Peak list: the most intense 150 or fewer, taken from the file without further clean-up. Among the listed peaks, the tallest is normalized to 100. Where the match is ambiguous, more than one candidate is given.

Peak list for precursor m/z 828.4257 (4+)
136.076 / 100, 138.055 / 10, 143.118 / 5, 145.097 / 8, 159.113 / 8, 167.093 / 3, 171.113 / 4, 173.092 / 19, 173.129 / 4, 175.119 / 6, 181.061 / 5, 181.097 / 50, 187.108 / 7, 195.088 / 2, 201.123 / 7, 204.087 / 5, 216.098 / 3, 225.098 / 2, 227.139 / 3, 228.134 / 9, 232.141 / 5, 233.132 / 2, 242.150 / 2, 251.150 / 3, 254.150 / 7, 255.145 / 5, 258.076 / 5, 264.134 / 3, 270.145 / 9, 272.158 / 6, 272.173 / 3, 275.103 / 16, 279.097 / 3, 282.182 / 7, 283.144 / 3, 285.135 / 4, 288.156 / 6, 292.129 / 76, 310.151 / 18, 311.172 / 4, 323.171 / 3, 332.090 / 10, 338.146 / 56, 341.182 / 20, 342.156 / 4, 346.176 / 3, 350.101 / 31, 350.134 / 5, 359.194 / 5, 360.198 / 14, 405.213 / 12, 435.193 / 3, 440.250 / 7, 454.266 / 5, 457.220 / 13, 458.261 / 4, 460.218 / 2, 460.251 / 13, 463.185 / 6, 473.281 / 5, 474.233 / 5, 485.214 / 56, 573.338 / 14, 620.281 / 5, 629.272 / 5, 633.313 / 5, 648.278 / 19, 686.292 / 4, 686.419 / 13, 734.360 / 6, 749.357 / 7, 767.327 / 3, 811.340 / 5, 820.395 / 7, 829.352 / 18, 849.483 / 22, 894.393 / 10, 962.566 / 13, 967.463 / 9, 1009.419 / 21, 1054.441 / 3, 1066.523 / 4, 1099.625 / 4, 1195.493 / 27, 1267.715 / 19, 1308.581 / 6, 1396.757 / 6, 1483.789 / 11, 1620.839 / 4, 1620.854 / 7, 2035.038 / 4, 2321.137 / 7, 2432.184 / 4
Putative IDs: {"YQLSVTAVQSAEGDQLHSEPAHLYIITSPR": 0.99}
Modified residues: none
Formula: C146H228N40O48
Calculated mass: 3309.6630 Da
Mass error: +3.2 ppm
Intensity explained: 39%
Backbone bonds with an ion: 15 of 29
Species: Equus caballus
Neutral mass: 3309.674 Da
Stretches of unproven order: Y1-Q2, S4-Q9, S10-L16, P20-A21, T27-S28
Annotated peaks: 136.076 = imm(Y); 175.119 = y1; 254.150 = int VTA-H2O; 255.145 = y2-NH3; 264.134 = a2; 270.145 = int SVT-H2O; 272.158 = int VTA; 272.173 = y2; 275.103 = b2-NH3; 288.156 = int SVT; 292.129 = b2; 359.194 = int SVTA; 405.213 = b3; 460.251 = y4; 474.233 = b4-H2O; 573.338 = y5; 686.419 = y6; 849.483 = y7; 962.566 = y8; 1099.625 = y9; 1267.715 = y11; 1396.757 = y12; 1483.789 = y13; 1620.854 = y14; 2321.137 = y21; 2432.184 = y22-NH3
Apparently also in the isolation window: DSM[+15.9949]IWDC[+57.0215]TC[+57.0215]IGAGR (2+), giving 232.141 = y2; 350.101 = b3; 360.198 = y4; 463.185 = b4; 473.281 = y5; 633.313 = y6; 734.360 = y7; 894.393 = y8; 1009.419 = y9; 1195.493 = y10; 1308.581 = y11

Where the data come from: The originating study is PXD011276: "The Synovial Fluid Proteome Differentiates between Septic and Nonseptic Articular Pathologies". Species of origin: Equus caballus. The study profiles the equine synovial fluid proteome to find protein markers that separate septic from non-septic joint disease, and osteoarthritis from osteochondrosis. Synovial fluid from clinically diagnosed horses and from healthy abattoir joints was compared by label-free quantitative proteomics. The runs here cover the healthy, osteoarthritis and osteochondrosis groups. Sample conditions: material: synovial fluid; health: osteochondrosis; extract: ProteoMiner low-abundance protein enrichment, on-bead tryptic digest. Protein digestion was performed with trypsin. MS/MS acquired on Q Exactive.